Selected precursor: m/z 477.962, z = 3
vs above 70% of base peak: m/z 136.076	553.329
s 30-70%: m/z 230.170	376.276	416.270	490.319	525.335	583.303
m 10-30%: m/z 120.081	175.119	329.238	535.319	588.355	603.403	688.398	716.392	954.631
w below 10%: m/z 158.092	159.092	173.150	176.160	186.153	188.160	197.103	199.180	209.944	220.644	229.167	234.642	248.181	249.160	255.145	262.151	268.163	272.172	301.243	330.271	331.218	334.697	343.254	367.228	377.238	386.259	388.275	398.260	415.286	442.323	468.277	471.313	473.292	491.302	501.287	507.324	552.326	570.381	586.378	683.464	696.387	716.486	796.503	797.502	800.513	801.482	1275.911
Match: (+229.16)-VSHYIINK(+229.16) (0.99)
Molecular formula: C61[13C]8H112N14[15N]2O16 | Calculated mass: 1430.8651 Da | Backbone bonds with an ion: 7 of 7 | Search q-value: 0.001 | Precursor neutral mass: 1430.864 Da | Residues whose order the peaks leave open: none
Marked peaks: Imm-Y at 136.076, tag ion at 230.170, b3-H2O++ at 268.163, a1 at 301.243, b1 at 329.238, y1 at 376.276, a2 at 388.275, b2-H2O at 398.260, b2 at 416.270, y2-NH3 at 473.292, y2 at 490.319, a3 at 525.335, b3-H2O at 535.319, y7++ at 552.326, b3 at 553.329, y3-NH3 at 586.378, y3 at 603.403, a4 at 688.398, b4 at 716.392, y4 at 716.486

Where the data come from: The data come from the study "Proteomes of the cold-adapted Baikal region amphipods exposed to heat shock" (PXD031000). Sample conditions: organism: Eulimnogammarus cyaneus; material: whole body; mixed conditions: heat shock (24.6 °C, 24 h), control 6 °C before and after exposition, pooled reference. The digest was prepared with trypsin. Analysis was carried out on Q Exactive. Fragments with a clear isotope pattern were recalculated as singly charged ions.